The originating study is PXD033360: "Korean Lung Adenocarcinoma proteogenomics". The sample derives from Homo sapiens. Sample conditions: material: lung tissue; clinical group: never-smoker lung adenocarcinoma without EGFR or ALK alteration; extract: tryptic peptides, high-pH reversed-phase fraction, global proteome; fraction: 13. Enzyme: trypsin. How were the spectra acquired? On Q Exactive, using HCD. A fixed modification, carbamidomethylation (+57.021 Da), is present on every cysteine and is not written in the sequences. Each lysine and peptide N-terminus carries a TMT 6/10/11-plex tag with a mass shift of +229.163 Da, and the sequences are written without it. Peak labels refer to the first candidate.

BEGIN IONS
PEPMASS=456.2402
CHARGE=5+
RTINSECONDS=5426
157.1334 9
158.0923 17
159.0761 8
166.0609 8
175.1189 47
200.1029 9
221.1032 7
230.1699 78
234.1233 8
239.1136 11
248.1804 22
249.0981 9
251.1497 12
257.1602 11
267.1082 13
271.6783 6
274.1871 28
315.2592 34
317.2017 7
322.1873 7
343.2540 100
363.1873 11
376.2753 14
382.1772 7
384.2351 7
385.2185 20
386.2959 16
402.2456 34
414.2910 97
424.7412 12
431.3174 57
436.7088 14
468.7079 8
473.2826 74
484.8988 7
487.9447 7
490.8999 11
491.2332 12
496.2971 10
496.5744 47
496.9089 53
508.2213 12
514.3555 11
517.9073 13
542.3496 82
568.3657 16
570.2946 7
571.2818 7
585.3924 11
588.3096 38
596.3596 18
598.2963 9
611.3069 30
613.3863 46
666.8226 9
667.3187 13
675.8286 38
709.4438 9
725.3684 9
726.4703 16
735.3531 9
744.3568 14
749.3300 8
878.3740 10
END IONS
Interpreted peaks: 175.1189 [y1 +R], 274.1871 [y2 +V], 402.2456 [y3 +Q], 473.2826 [y4 +A], 588.3096 [y5 +D], 725.3684 [y6 +H], 363.1873 [y6²⁺], 517.9073 [y12³⁺], 343.2540 [b1 +L], 414.2910 [b2 +A], 542.3496 [b3 +Q], 613.3863 [b4 +A], 726.4703 [b5 +L], 158.0923 [y1-NH3], 257.1602 [y2-NH3], 384.2351 [y3-H2O], 385.2185 [y3-NH3], 570.2946 [y5-H2O], 571.2818 [y5-NH3], 596.3596 [b4-NH3], 709.4438 [b5-NH3], 315.2592 [a1], 386.2959 [a2], 514.3555 [a3], 585.3924 [a4], 200.1029 [int(AQ)], 239.1136 [int(HE-CO)], 249.0981 [int(HE-H2O)], 251.1497 [int(LH)], 267.1082 [int(HE)], 322.1873 [int(ALH)], 230.1699 [whole tag]
Match: LAQALHEM(+15.99)REQHDAQVR
Confidence: very strong
Elemental formula: C92[13C]4H158N31[15N]O30S | Calculated mass: 2276.1647 Da | Error: -0.0 ppm | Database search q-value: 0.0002 | Taxon: Homo sapiens | Precursor neutral mass: 2276.165 Da | Order taken from the database: H6-Q11